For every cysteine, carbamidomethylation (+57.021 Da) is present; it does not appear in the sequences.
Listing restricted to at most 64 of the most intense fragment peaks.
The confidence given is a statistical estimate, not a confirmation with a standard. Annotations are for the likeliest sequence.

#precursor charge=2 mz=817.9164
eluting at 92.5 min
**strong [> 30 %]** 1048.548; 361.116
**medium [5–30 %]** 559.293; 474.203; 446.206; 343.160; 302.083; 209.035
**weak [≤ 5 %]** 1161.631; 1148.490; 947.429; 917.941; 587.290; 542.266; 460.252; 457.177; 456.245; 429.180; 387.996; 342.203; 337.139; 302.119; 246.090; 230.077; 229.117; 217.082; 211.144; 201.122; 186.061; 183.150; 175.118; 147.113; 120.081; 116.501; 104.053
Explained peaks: {"imm(M)": 104.053, "y1+": 175.118, "int. IP-CO": 183.150, "int. VT": 201.122, "int. IP": 211.144, "int. DL": 229.117, "int. ND": 230.077, "b2+": 246.090, "int. DLI": 342.203, "int. NDL": 343.160, "b3+": 361.116, "a4+": 446.206, "int. NDLI": 456.245, "b4-NH3+": 457.177, "b4+": 474.203, "a5+": 559.293, "b5+": 587.290, "y10+": 1048.548, "y11+": 1161.631}
Proposed peptides:
#1 MNDLIPSVTMTGSIR: 0.90
Molecular formula: C68H119N19O23S2
Calculated mass: 1633.8168 Da
Precursor error: +0.9 ppm
Share of listed intensity explained: 80%
Protein match: Phosphate ABC transporter ATP-binding protein (BSQ49_08560, A0A3S6QQD5)
Residues the ladder does not order: M1-N2, P6-I14

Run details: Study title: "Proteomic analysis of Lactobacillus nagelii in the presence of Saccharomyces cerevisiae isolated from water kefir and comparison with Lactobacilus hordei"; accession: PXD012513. Label-free proteomics of water kefir lactic acid bacteria (Lactobacillus nagelii and Lactobacillus hordei) grown alone or in co-culture with Saccharomyces cerevisiae, to predict metabolic exchange between bacteria and yeast. Cultures were grown in water kefir medium for 10 h in triplicate; this dataset holds a single-culture L. hordei run. The sample: organism: Liquorilactobacillus hordei; strain: TMW 1.1822; material: whole culture cells; treatment: none (single culture); time: 10 hour; medium: water kefir medium. The peptides result from digestion with trypsin. These are HCD spectra acquired on Q Exactive HF.